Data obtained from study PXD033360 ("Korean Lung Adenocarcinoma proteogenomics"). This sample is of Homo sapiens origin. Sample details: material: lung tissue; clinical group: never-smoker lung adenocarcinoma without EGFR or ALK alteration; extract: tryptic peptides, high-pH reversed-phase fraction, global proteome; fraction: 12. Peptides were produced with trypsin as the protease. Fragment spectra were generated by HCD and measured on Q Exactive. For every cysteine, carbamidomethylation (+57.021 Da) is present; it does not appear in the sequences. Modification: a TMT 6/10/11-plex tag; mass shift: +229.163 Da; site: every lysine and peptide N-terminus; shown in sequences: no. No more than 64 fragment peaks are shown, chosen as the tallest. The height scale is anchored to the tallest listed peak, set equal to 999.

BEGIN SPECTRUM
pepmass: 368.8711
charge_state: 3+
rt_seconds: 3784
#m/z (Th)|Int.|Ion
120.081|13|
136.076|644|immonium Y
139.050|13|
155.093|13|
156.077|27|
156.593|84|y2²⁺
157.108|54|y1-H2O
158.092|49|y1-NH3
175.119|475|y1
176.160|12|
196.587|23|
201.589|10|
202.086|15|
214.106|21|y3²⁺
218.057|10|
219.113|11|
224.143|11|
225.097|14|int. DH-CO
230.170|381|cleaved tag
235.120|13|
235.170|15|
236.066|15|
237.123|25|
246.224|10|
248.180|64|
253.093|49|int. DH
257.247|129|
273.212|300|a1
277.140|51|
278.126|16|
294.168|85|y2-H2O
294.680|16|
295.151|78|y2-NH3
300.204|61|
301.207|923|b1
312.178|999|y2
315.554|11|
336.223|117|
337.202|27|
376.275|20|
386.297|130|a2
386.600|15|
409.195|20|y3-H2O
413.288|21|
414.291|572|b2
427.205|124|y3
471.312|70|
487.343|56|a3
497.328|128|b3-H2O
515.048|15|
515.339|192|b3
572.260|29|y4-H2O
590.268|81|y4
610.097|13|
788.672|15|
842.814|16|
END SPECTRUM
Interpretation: ALTYDHR
Estimated confidence: 0.99
Chemical formula: C46[13C]4H78N13[15N]O14
Explained intensity: 86%
Bond coverage: 6 of 6
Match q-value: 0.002
From protein: Dihydrolipoyllysine-residue succinyltransferase component of 2-oxoglutarate dehydrogenase complex, mitochondrial (DLST, P36957)
Species: Homo sapiens
Precursor neutral mass: 1103.591 Da
Residues the ladder does not order: none